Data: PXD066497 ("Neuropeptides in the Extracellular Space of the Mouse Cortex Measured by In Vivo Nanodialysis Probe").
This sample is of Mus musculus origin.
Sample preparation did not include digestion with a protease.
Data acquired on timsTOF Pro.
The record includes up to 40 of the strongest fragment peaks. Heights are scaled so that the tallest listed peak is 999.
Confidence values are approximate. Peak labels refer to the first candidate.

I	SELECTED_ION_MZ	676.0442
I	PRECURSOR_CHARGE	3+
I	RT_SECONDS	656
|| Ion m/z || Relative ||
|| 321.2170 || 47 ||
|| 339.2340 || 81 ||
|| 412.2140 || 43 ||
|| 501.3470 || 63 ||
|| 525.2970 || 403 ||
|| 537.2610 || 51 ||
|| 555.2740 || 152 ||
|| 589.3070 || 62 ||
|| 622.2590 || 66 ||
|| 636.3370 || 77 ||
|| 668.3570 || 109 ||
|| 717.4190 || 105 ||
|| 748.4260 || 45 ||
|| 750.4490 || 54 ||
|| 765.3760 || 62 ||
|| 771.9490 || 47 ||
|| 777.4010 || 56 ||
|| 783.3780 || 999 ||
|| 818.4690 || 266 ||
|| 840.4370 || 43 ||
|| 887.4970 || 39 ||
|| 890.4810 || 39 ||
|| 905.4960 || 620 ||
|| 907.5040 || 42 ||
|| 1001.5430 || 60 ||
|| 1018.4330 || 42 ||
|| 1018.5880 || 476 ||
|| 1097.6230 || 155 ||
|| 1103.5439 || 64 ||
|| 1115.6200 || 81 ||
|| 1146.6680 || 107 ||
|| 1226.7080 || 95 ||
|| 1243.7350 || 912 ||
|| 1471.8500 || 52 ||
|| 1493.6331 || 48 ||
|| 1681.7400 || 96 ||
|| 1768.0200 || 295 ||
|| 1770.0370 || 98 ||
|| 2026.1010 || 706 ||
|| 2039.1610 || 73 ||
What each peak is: y4 (501.3470) | y6 (717.4190) | y7 (818.4690) | y8 (905.4960) | y9 (1018.5880) | y10 (1146.6680) | y11 (1243.7350) | y13 (1471.8500) | y14²⁺ (771.9490) | y16 (1768.0200) | b5 (555.2740) | b6 (668.3570) | b7 (783.3780) | y8-H2O (887.4970) | y9-NH3 (1001.5430) | y11-NH3 (1226.7080) | b5-H2O (537.2610) | b7-H2O (765.3760) | prec (2026.1010) | int PKL (339.2340) | int PKAID (525.2970)
Proposed sequence: [Acetyl]-SEPKAIDPKLSTTDRVVK
Reliability: almost certain
Molecular formula: C88H152N24O30 | Mass error: +0.1 ppm | Intensity explained: 82% | Bonds covered: 11 of 17 | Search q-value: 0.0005 | Organism: Mus musculus | Measured neutral mass: 2025.111 Da